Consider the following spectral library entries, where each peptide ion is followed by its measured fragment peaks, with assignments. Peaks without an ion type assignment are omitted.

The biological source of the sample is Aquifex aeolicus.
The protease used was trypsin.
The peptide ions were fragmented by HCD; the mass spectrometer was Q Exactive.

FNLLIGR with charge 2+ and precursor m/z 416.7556
- 157.108 2 <y1-H2O>
- 158.092 5 <y1-NH3>
- 175.119 19 <y1>
- 199.181 9 <internal-LL-CO>
- 200.140 6 <internal-NL-CO>
- 215.114 9 <y2-NH3>
- 227.175 7 <internal-LL>
- 228.134 5 <internal-NL>
- 232.141 27 <y2>
- 234.123 13 <a2>
- 245.092 25 <b2-NH3>
- 262.118 79 <b2>
- 328.198 9 <y3-NH3>
- 341.218 3 <internal-NLL>
- 345.224 96 <y3>
- 357.193 1 <b3-H2O>
- 358.177 3 <b3-NH3>
- 375.202 12 <b3>
- 441.283 3 <y4-NH3>
- 458.308 90 <y4>
- 471.255 1 <b4-NH3>
- 554.368 2 <y5-NH3>
- 571.392 100 <y5>
- 668.408 15 <y6-NH3>
- 685.435 48 <y6>
Confidence: very strong

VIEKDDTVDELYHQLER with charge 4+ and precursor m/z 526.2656
- 175.119 35 <y1>
- 185.165 100 <a2>
- 213.160 24 <b2>
- 215.139 33 <internal-IE-CO>
- 217.082 19 <internal-DT>
- 243.133 13 <internal-IE>
- 245.077 37 <internal-DE>
- 304.161 12 <y2>
- 341.684 36 <y5^2>
- 358.160 20 <internal-DEL>
- 417.244 25 <y3>
- 423.216 36 <y6^2>
- 479.758 29 <y7^2>
- 488.200 10 <internal-EKDD>
- 535.276 20 <y8-H2O^2>
- 544.280 25 <y8^2>
- 545.304 60 <y4>
- 567.315 17 <b5-H2O>
- 587.619 24 <y14^3>
- 593.286 10 <y9-NH3^2>
- 601.794 93 <y9^2>
- 630.632 13 <y15^3>
- 651.326 36 <y10^2>
- 668.327 18 <y16^3>
- 682.362 97 <y5>
- 700.351 12 <b6>
- 701.852 16 <y11^2>
- 702.349 18 <y11^2 isotope>
- 759.367 16 <y12^2>
- 783.386 18 <b7-H2O>
- 801.398 32 <b7>
- 816.878 42 <y13^2>
- 845.427 74 <y6>
- 880.924 23 <y14^2>
- 958.505 16 <y7>
- 1087.558 10 <y8>
- 1202.581 23 <y9>
Confidence: very strong

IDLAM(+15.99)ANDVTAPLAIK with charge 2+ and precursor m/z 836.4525
- 185.128 5 <internal-LA>
- 201.123 14 <a2>
- 219.080 18 <internal-AM(+15.99)>
- 229.118 32 <b2>
- 260.196 16 <y2>
- 282.180 11 <internal-APL>
- 290.116 6 <internal-AM(+15.99)A>
- 300.155 15 <internal-DLA>
- 314.207 5 <a3>
- 331.233 18 <y3>
- 332.162 11 <internal-LAM(+15.99)>
- 342.201 38 <b3>
- 385.241 7 <a4>
- 395.268 6 <internal-PLAI>
- 413.239 22 <b4>
- 447.190 32 <internal-DLAM(+15.99)>
- 496.278 7 <b5-CH4SO>
- 532.281 8 <a5>
- 541.372 100 <y5>
- 560.276 16 <b5>
- 612.409 34 <y6>
- 631.316 8 <b6>
- 713.457 61 <y7>
- 804.452 18 <precursor-CH4SO^2>
- 812.522 32 <y8>
- 860.392 9 <b8>
- 927.556 39 <y9>
- 1041.594 58 <y10>
- 1112.630 93 <y11>
- 1131.536 10 <b11>
- 1195.667 25 <y12-CH4SO>
- 1259.666 39 <y12>
- 1266.711 8 <y13-CH4SO>
- 1330.691 22 <y13>
Confidence: very strong

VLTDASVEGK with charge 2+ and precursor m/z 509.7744
- 185.165 78 <a2>
- 186.124 2 <y2-H2O>
- 187.071 1 <internal-DA>
- 187.108 1 <y2-NH3>
- 187.144 2 <internal-LT-CO>
- 189.087 2 <internal-TD-CO>
- 199.071 1 <internal-TD-H2O>
- 204.134 12 <y2>
- 213.160 29 <b2>
- 215.139 2 <internal-LT>
- 217.082 5 <internal-TD>
- 288.118 3 <internal-TDA>
- 296.198 1 <b3-H2O>
- 314.208 3 <b3>
- 315.166 8 <y3-H2O>
- 330.167 1 <internal-LTD>
- 333.177 13 <y3>
- 373.171 1 <internal-DASV>
- 375.150 4 <internal-TDAS>
- 387.186 2 <internal-ASVE>
- 394.694 2 <y8-H2O^2>
- 432.245 7 <y4>
- 451.235 10 <y9-H2O^2>
- 500.770 7 <precursor-H2O^2>
- 519.277 10 <y5>
- 569.291 2 <b6-H2O>
- 590.314 23 <y6>
- 705.341 22 <y7>
- 788.378 4 <y8-H2O>
- 806.388 100 <y8>
- 901.460 4 <y9-H2O>
- 919.473 16 <y9>
Confidence: very strong